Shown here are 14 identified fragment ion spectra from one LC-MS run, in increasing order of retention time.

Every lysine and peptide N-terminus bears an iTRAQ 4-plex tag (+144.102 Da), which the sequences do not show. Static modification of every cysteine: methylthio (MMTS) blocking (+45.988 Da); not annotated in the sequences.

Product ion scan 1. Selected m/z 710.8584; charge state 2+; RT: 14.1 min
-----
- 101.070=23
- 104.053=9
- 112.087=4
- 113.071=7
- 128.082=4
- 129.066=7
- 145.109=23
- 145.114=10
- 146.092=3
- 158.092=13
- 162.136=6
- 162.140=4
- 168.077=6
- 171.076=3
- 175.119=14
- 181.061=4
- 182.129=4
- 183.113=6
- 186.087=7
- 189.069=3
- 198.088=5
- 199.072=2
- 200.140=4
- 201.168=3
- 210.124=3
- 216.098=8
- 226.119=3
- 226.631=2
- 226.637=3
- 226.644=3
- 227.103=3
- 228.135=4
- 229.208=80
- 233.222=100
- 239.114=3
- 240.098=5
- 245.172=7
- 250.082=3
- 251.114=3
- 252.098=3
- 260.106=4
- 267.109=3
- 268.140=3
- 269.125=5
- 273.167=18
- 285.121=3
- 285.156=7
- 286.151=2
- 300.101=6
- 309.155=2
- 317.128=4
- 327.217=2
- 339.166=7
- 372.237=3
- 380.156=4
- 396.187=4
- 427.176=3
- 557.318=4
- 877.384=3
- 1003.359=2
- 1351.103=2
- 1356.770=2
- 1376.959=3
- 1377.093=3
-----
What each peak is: Imm-Q at 101.070; whole tag at 145.109; b1 at 273.167; y1 at 175.119; y1-NH3 at 158.092; Imm-M at 104.053; a1 at 245.172; Imm-R-NH3 at 112.087; b4 at 557.318; b2 at 372.237; y2-NH3 at 286.151
Match: QVQGMQSSQQR [90%]
Monoisotopic mass: 1419.7010 Da
Error: +0.8 ppm
Cleavages seen: 4 of 10
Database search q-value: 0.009
From protein: V-type proton ATPase subunit G 2 (Atp6v1g2, Q9WTT4)

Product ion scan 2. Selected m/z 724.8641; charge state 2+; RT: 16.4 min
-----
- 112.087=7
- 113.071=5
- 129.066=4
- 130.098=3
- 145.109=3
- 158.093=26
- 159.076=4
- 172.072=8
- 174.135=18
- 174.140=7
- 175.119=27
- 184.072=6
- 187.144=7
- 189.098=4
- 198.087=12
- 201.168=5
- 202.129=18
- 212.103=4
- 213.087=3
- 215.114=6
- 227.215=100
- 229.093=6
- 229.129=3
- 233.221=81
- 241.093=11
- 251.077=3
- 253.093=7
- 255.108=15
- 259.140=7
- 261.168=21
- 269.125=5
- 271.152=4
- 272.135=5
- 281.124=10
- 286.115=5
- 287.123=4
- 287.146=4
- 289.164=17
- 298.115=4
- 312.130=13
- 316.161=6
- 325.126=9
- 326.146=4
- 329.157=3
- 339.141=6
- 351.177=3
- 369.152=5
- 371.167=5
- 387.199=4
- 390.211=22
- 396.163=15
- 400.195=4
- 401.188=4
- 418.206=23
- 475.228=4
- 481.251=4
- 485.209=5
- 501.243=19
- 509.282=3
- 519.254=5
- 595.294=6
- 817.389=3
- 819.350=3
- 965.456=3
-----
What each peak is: y1 at 175.119; y1-NH3 at 158.093; b3 at 418.206; a3 at 390.211; a2 at 261.168; b4-H2O at 501.243; a1 at 174.135; b1 at 202.129; b2 at 289.164; int GGG at 172.072; y2-NH3 at 259.140; Imm-R-NH3 at 112.087; int GGGG at 229.093; y3-NH3 at 316.161; b4 at 519.254; b3-H2O at 400.195; b2-H2O at 271.152; y4-NH3 at 387.199; whole tag at 145.109; y11 at 817.389
Match: GSETLGGGGGGAAGTR [90%]
Monoisotopic mass: 1447.7137 Da
Error: -0.0 ppm
Cleavages seen: 6 of 15
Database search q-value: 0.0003
From protein: Sodium- and chloride-dependent GABA transporter 3 (Slc6a11, P31650)

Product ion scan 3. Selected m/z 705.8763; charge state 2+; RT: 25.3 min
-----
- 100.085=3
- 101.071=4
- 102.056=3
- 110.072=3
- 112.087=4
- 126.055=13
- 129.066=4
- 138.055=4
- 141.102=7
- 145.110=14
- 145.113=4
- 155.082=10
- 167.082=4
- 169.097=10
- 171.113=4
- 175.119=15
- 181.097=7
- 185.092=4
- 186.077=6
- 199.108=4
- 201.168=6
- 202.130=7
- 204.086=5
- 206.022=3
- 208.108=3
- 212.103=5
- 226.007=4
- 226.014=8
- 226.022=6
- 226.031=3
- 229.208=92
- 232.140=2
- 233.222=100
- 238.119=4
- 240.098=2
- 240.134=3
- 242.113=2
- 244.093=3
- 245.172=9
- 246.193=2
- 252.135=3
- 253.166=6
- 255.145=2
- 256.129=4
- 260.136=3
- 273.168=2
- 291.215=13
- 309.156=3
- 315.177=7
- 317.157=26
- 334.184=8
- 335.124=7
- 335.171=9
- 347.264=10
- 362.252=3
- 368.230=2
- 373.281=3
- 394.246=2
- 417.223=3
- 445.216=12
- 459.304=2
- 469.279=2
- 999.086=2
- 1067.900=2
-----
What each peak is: b2 at 317.157; y1 at 175.119; whole tag at 145.110; b3 at 445.216; b1 at 202.130; Imm-Q at 101.071; Imm-R-NH3 at 112.087; a3 at 417.223; y4-NH3 at 469.279
Match: GDQPAASPGPTLR [90%]
Monoisotopic mass: 1409.7385 Da
Error: -0.3 ppm
Cleavages seen: 4 of 12
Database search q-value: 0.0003
From protein: SH3 and multiple ankyrin repeat domains protein 3 (Shank3, Q4ACU6)

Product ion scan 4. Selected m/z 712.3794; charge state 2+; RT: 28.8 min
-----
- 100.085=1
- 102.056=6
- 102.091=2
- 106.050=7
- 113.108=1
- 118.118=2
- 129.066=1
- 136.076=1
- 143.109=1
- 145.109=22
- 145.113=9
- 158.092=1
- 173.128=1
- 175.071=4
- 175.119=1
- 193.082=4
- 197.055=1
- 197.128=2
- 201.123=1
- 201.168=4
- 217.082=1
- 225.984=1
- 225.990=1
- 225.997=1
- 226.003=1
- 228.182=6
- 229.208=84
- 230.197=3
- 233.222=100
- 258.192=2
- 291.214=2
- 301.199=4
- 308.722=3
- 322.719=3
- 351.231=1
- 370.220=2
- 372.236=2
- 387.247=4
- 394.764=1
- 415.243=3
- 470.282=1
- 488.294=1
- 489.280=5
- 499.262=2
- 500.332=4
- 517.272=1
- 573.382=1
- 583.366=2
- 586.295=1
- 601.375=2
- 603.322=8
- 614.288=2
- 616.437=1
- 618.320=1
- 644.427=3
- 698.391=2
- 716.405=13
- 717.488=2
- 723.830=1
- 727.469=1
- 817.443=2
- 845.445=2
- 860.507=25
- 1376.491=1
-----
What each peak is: b5 at 860.507; whole tag at 145.109; y1 at 106.050; Imm-E at 102.056; y2-H2O at 175.071; y2 at 193.082; a1 at 230.197; b3 at 644.427; b1 at 258.192; b2 at 372.236; b4-H2O at 727.469; a3 at 616.437
Match: LNKTDEEISS [90%]
Monoisotopic mass: 1422.7446 Da
Error: -0.2 ppm
Cleavages seen: 6 of 9
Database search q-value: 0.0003
From protein: Syntaxin-binding protein 1 (Stxbp1, O08599)

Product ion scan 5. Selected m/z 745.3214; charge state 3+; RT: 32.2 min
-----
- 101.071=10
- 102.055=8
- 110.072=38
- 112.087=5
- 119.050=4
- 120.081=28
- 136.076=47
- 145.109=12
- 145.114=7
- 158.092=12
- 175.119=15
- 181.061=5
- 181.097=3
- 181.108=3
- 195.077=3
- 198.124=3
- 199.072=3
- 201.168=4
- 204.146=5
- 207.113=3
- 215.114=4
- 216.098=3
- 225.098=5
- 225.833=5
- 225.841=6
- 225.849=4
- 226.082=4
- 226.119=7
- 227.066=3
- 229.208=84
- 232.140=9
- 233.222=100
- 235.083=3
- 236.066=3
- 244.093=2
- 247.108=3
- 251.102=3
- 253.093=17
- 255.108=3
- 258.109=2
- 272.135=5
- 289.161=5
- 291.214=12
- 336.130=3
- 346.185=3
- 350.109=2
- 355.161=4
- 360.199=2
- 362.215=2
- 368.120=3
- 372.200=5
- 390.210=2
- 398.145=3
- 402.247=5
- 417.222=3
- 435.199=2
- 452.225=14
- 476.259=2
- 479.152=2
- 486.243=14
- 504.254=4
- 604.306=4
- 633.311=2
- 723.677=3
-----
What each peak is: Imm-Y at 136.076; Imm-H at 110.072; Imm-F at 120.081; y1 at 175.119; b4-H2O at 486.243; y4 at 452.225; whole tag at 145.109; y1-NH3 at 158.092; Imm-Q at 101.071; b1 at 232.140; Imm-E at 102.055; y3 at 289.161; y3-NH3 at 272.135; Imm-R-NH3 at 112.087; a1 at 204.146; b4 at 504.254; y2-NH3 at 215.114; b3 at 417.222; int DHD at 368.120; a4 at 476.259; y4-NH3 at 435.199; b5-H2O at 633.311; b2 at 360.199
Match: SQGSFEYQDTQDHDYGGR [90%]
Monoisotopic mass: 2232.9430 Da
Error: -0.3 ppm
Cleavages seen: 7 of 17
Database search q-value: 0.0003
From protein: Protein bassoon (Bsn, O88737)

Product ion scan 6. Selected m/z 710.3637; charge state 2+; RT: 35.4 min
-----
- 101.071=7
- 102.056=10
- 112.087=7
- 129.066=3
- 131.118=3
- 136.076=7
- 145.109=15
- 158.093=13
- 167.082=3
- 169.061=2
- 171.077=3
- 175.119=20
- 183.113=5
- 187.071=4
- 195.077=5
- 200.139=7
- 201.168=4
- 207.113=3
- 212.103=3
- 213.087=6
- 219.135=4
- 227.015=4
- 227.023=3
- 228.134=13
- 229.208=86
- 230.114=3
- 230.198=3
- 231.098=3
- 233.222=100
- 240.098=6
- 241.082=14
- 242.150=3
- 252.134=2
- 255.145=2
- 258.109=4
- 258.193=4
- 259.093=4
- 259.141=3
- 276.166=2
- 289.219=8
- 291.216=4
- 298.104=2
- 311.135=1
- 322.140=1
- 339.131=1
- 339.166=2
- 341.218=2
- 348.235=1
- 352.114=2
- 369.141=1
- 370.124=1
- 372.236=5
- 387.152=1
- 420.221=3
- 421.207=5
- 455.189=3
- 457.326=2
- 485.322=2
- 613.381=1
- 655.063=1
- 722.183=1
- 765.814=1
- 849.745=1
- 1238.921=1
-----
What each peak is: y1 at 175.119; whole tag at 145.109; y1-NH3 at 158.093; Imm-E at 102.056; Imm-Q at 101.071; Imm-R-NH3 at 112.087; b2 at 372.236; b1 at 258.193; a1 at 230.198; y4 at 420.221; y2-NH3 at 259.141; a3 at 457.326; y2 at 276.166; b3 at 485.322; b4 at 613.381
Match: LNLQEEEGSTR [90%]
Monoisotopic mass: 1418.7123 Da
Error: +0.4 ppm
Cleavages seen: 7 of 10
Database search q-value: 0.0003
From protein: Ankyrin-3 (Ank3, G5E8K5)

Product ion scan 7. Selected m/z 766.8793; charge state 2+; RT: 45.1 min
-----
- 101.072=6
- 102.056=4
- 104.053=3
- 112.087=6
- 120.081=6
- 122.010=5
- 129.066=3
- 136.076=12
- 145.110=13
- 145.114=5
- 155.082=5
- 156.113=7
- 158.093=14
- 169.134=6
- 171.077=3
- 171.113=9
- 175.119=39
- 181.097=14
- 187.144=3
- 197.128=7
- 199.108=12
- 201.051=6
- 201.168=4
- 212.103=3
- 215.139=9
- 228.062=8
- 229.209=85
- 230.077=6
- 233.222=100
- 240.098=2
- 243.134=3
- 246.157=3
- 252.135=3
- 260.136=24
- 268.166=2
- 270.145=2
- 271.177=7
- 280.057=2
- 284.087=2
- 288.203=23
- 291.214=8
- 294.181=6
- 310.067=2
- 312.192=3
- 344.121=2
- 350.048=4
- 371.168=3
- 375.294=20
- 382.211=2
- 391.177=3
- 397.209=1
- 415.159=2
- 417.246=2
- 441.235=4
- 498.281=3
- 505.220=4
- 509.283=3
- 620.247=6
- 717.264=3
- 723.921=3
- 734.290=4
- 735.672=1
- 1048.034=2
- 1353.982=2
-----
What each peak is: y1 at 175.119; b1 at 260.136; y2 at 288.203; y1-NH3 at 158.093; whole tag at 145.110; y2-NH3 at 271.177; b4 at 620.247; int PTI-H2O at 294.181; Imm-R-NH3 at 112.087; b3 at 505.220; int PTIE at 441.235; b5 at 734.290; Imm-E at 102.056; b5-NH3 at 717.264; Imm-M at 104.053; int PTI at 312.192; b2 at 391.177; int APT-H2O at 252.135; y3 at 417.246; int APT at 270.145; int NDNA at 415.159; int NDN at 344.121
Match: DMNDNAPTIEIR [99%]
Monoisotopic mass: 1531.7422 Da
Error: +1.2 ppm
Cleavages seen: 8 of 11
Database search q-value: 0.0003
From protein: Protocadherin 1 (Pcdh1, F7BJK1)

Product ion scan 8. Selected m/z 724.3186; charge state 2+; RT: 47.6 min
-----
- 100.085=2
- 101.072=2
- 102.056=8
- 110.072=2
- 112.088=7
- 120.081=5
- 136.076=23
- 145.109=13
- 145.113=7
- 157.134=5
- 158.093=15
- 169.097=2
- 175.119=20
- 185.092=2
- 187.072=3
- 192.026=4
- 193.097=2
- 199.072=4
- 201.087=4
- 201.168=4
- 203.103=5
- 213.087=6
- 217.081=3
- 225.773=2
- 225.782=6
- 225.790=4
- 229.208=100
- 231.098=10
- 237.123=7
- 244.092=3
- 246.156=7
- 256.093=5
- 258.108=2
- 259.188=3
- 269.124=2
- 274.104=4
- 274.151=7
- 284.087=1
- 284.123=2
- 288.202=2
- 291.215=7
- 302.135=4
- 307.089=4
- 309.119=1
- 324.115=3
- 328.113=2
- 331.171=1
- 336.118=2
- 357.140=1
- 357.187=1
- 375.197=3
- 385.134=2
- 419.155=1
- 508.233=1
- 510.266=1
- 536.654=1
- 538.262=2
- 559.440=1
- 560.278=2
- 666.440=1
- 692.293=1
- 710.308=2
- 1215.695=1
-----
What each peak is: Imm-Y at 136.076; y1 at 175.119; y1-NH3 at 158.093; whole tag at 145.109; Imm-E at 102.056; Imm-R-NH3 at 112.088; a1 at 246.156; b1 at 274.151; int GDT-H2O at 256.093; int TEA at 302.135; int GDT at 274.104; y2-NH3 at 307.089; b2 at 375.197; y2 at 324.115; int YGD at 336.118; int TEA-H2O at 284.123; b5 at 710.308; b3 at 538.262; b2-H2O at 357.187; y4 at 508.233; b5-H2O at 692.293; a3 at 510.266
Match: ETYGDTEAICR [99%]
Monoisotopic mass: 1446.6241 Da
Error: -1.0 ppm
Cleavages seen: 7 of 10
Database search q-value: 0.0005
From protein: Plasma membrane calcium-transporting ATPase 2 (Atp2b2, Q9R0K7)

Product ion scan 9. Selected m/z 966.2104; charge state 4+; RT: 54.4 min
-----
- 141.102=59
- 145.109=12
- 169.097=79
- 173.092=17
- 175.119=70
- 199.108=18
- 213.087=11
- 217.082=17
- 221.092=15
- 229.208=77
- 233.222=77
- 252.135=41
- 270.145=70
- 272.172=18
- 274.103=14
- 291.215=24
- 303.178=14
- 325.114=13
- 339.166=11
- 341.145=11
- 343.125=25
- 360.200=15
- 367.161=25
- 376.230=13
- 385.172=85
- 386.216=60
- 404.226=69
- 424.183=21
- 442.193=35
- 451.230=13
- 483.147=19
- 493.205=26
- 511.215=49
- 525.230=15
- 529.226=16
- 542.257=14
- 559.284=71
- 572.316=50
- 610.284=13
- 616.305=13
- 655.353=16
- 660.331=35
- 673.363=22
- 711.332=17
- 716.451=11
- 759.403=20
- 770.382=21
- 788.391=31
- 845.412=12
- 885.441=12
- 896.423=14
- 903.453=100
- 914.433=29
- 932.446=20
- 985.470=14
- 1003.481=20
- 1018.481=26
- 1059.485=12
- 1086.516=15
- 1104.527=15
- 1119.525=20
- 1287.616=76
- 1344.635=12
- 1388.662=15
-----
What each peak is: y9 at 903.453; int PATD at 385.172; int PA at 169.097; y13 at 1287.616; y5 at 559.284; y1 at 175.119; int ATP at 270.145; b3 at 404.226; b3-H2O at 386.216; int PA-CO at 141.102; b5 at 572.316; int ATP-H2O at 252.135; int PATDG at 442.193; y6 at 660.331; b7 at 788.391; b9-H2O at 914.433; y10 at 1018.481; b6 at 673.363; b7-H2O at 770.382; y7 at 759.403; b9 at 932.446; y11 at 1119.525; b10 at 1003.481; int TP at 199.108; int TD at 217.082; int AT at 173.092; b6-H2O at 655.353; int PATDGS at 529.226; b11-H2O at 1086.516; b11 at 1104.527; y14 at 1388.662; b2 at 303.178; y5-NH3 at 542.257; int TDG at 274.103; b10-H2O at 985.470; a3 at 376.230; b8 at 845.412; whole tag at 145.109; y9-H2O at 885.441
Match: SATPATDGSATPATDGSVTPATDGSITPATDGSVTPATDR [90%]
Monoisotopic mass: 3860.8157 Da
Error: -0.8 ppm
Cleavages seen: 18 of 39
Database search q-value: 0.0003
From protein: CaM kinase-like vesicle-associated protein (Camkv, Q3UHL1)

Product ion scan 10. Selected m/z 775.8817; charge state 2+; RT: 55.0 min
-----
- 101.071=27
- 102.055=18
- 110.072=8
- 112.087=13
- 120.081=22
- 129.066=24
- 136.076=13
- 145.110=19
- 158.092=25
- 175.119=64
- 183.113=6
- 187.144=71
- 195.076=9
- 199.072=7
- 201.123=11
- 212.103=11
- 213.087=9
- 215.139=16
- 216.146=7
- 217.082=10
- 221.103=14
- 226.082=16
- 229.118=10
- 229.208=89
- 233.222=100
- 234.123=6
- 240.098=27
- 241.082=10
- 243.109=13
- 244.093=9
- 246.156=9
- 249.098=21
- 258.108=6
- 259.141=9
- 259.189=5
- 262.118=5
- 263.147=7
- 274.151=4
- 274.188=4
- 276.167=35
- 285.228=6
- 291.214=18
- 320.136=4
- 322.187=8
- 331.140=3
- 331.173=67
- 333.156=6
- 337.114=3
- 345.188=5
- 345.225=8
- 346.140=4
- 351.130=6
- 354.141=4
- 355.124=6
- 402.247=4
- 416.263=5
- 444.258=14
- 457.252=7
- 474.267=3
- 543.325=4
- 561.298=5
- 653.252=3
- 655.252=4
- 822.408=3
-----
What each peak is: b2 at 331.173; y1 at 175.119; y2 at 276.167; Imm-Q at 101.071; y1-NH3 at 158.092; whole tag at 145.110; Imm-E at 102.055; b3 at 444.258; Imm-R-NH3 at 112.087; y2-NH3 at 259.141; b1 at 216.146; a3 at 416.263; b4 at 543.325
Match: ADIVENQVM[+15.9949]DTR [98%]
Monoisotopic mass: 1549.7528 Da
Error: -2.6 ppm
Cleavages seen: 6 of 11
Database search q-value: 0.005
From protein: Glutathione S-transferase Mu 1 (Gstm1, P10649)

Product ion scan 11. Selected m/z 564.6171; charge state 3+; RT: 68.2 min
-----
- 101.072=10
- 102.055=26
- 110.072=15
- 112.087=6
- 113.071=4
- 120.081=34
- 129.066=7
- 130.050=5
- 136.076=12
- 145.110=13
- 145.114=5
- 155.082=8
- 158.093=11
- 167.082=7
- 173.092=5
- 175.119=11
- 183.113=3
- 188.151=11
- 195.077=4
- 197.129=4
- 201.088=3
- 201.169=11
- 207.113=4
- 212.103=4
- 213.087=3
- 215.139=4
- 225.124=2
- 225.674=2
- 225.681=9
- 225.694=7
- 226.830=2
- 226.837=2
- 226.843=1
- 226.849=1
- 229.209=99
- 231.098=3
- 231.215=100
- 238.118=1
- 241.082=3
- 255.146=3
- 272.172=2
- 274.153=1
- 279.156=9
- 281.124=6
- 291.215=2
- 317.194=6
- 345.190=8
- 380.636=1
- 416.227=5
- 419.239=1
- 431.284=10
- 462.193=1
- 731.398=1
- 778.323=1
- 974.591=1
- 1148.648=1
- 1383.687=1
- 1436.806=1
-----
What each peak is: Imm-F at 120.081; Imm-E at 102.055; whole tag at 145.110; y1-NH3 at 158.093; y1 at 175.119; a1 at 188.151; Imm-Q at 101.072; b2 at 345.190; Imm-R-NH3 at 112.087; a2 at 317.194; b3 at 416.227; y2-NH3 at 255.146; y2 at 272.172; y3 at 419.239
Match: AEAEAQAEELSFPR [90%]
Monoisotopic mass: 1690.8284 Da
Error: +0.6 ppm
Cleavages seen: 5 of 13
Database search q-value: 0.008

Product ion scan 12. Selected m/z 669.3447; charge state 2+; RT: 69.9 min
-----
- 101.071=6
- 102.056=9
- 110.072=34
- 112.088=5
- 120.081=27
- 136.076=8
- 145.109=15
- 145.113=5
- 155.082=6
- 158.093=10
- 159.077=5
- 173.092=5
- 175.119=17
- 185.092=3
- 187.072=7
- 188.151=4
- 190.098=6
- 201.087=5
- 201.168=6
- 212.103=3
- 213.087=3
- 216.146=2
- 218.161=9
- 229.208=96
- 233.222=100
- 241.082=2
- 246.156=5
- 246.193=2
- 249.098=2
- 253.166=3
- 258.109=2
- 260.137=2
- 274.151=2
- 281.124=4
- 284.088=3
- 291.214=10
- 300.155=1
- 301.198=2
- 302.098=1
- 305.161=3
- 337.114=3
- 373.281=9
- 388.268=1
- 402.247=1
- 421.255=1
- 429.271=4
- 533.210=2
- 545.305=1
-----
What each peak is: Imm-F at 120.081; y1 at 175.119; whole tag at 145.109; y1-NH3 at 158.093; Imm-E at 102.056; a1 at 218.161; Imm-R-NH3 at 112.088; b1 at 246.156; y2-NH3 at 305.161; b4 at 545.305; y3 at 421.255
Match: TLADAEGDVFR [90%]
Monoisotopic mass: 1336.6745 Da
Error: +0.3 ppm
Cleavages seen: 4 of 10
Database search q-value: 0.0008
From protein: Methylmalonate-semialdehyde/malonate-semialdehyde dehydrogenase [acylating], mitochondrial (Aldh6a1, Q9EQ20)

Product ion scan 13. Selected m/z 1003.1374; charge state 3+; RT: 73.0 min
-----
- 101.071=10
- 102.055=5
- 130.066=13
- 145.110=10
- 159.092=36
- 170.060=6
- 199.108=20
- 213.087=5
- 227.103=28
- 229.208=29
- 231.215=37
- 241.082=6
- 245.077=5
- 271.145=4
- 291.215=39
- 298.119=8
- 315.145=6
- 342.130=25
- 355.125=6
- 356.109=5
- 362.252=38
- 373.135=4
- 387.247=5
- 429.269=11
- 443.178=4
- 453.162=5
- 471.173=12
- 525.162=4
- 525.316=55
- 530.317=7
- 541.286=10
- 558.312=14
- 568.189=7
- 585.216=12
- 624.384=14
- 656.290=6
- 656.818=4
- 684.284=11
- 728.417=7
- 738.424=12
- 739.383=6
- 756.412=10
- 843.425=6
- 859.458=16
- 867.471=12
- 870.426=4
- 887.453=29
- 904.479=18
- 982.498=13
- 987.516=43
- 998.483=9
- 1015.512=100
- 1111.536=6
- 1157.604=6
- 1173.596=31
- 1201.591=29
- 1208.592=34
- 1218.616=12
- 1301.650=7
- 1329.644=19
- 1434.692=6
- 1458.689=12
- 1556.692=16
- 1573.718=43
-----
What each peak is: b7 at 1015.512; y3 at 525.316; a7 at 987.516; b11 at 1573.718; y1 at 291.215; y2 at 362.252; Imm-W at 159.092; y9 at 1208.592; a8 at 1173.596; b8 at 1201.591; b6 at 887.453; int EP at 227.103; int EDP at 342.130; int PT at 199.108; b9 at 1329.644; a6 at 859.458; b11-NH3 at 1556.692; y4 at 624.384; b3 at 558.312; y7 at 982.498; int PEDEN at 585.216; y6 at 867.471; y5 at 738.424; b10 at 1458.689; int EDPE at 471.173; b2 at 429.269; int PEDENV at 684.284; whole tag at 145.110; b5 at 756.412; b3-NH3 at 541.286; Imm-Q at 101.071; b7-NH3 at 998.483; a9 at 1301.650; a3 at 530.317; a5 at 728.417; y11 at 1434.692; b5-NH3 at 739.383; y8 at 1111.536; int QED-H2O at 355.125; int QW at 315.145; int ED at 245.077; Imm-E at 102.055; int DP at 213.087; int QED at 373.135; b9-NH3++ at 656.818; b3-NH3++ at 271.145; b6-NH3 at 870.426
Match: QREPTMQWQEDPEPEDENVYAK [99%]
Monoisotopic mass: 3006.3909 Da
Error: -0.2 ppm
Cleavages seen: 18 of 21
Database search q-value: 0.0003
From protein: NADH dehydrogenase [ubiquinone] 1 beta subcomplex subunit 11, mitochondrial (Ndufb11, O09111)

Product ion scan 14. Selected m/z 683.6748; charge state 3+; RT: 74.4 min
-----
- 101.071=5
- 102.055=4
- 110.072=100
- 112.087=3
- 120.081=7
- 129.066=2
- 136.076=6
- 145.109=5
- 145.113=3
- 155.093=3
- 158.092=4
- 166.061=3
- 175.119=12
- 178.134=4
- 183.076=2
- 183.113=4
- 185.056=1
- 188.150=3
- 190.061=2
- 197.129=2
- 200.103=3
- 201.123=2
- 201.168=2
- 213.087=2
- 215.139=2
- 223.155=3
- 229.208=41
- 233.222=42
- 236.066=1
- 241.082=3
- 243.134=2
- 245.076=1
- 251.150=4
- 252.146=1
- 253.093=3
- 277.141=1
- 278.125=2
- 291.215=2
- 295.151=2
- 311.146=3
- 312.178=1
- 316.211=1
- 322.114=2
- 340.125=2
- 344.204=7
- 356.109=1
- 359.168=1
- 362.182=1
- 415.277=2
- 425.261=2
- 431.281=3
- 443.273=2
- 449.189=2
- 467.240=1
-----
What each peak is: Imm-H at 110.072; y1 at 175.119; b2 at 344.204; whole tag at 145.109; Imm-Q at 101.071; y1-NH3 at 158.092; int HL at 251.150; Imm-E at 102.055; Imm-R-NH3 at 112.087; int HL-CO at 223.155; a1 at 188.150; int DH at 253.093; b3 at 443.273; int LE-CO at 215.139; int LE at 243.134; int SDH-H2O at 322.114; y2-NH3 at 295.151; y3 at 425.261; a3 at 415.277; int SDH at 340.125; a2 at 316.211; int ED at 245.076; y2 at 312.178
Match: AQVQLDSDHLEEDIHR [90%]
Monoisotopic mass: 2048.0045 Da
Error: -0.9 ppm
Cleavages seen: 5 of 15
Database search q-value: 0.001
From protein: Neurofilament medium polypeptide (Nefm, P08553)

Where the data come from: Species: Mus musculus. Conditions of this sample: strain: 129S1 background; material: striatal synaptosomes; itraq channels: wild type and Igf2 enhancer knockout striatum pools. Digestion protease: trypsin. Instrument of acquisition: Q Exactive.